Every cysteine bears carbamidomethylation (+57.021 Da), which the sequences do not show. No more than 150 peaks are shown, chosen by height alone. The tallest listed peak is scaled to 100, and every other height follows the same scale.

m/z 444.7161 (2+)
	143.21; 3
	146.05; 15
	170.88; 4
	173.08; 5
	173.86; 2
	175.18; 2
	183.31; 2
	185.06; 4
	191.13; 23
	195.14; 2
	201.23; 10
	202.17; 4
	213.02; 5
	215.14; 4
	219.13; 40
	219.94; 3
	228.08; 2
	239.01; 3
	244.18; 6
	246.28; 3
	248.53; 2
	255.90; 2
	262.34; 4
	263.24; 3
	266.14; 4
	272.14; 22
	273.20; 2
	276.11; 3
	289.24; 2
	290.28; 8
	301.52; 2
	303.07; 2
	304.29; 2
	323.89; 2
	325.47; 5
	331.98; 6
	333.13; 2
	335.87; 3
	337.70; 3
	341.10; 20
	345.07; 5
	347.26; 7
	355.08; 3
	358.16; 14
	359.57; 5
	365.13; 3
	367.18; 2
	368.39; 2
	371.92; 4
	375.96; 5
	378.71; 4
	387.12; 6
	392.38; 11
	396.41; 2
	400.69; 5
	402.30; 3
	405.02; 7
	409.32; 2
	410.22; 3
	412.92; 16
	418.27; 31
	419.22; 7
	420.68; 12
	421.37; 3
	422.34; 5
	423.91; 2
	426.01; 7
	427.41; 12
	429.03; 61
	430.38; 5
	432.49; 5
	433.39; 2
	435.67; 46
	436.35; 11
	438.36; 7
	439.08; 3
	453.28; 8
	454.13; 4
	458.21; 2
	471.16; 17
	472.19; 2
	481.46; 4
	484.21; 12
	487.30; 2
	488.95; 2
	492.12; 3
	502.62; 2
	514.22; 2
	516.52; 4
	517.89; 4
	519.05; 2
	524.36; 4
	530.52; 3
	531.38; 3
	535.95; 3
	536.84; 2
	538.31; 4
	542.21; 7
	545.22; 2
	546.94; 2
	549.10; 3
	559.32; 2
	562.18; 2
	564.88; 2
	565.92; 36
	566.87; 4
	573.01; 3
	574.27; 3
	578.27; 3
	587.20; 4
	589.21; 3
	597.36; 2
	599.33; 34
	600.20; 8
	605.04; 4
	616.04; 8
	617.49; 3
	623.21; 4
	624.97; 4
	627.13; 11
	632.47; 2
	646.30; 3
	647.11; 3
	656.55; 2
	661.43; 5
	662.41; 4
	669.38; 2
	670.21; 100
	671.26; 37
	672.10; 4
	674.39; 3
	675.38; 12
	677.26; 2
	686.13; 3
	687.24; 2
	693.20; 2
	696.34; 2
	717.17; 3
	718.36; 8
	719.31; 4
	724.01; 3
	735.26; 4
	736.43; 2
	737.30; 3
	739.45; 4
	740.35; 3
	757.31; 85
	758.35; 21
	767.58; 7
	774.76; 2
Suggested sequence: MSADAM[Oxidation]LK[Label:13C(6)]
Confidence: confident, 99%
Mods: oxidation on M6 and a heavy SILAC label on K8 | Elemental formula: C29[13C]6H63N9O13S2 | Calculated monoisotopic mass: 887.4188 Da | Matched intensity: 40% | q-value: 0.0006 | Source protein: Troponin I, fast skeletal muscle (Tnni2, P13412) | Residues: 117-124 | Organism: Mus musculus | Observed mass: 887.418 Da | Residues the ladder does not order: A5-M6, L7-K8
Fragment annotation:
191.13: a2
219.13: b2
266.14: y2
272.14: b3-H2O
405.02: b4
435.67: parent-H2O²⁺
484.21: y4
599.33: y5
600.20: y5+i
623.21: b6
670.21: y6
671.26: y6+i
718.36: b7-H2O
719.31: b7-H2O+i
757.31: y7
758.35: y7+i

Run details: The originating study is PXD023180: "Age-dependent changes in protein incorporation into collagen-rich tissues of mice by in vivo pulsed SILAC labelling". The sample under study is from Mus musculus. The sample: treatment: pulsed SILAC heavy lysine diet. Proteins were subjected to digestion with trypsin. Note that fragmentation was by CID. Fragments were measured at unit resolution, so match them within 0.5 m/z.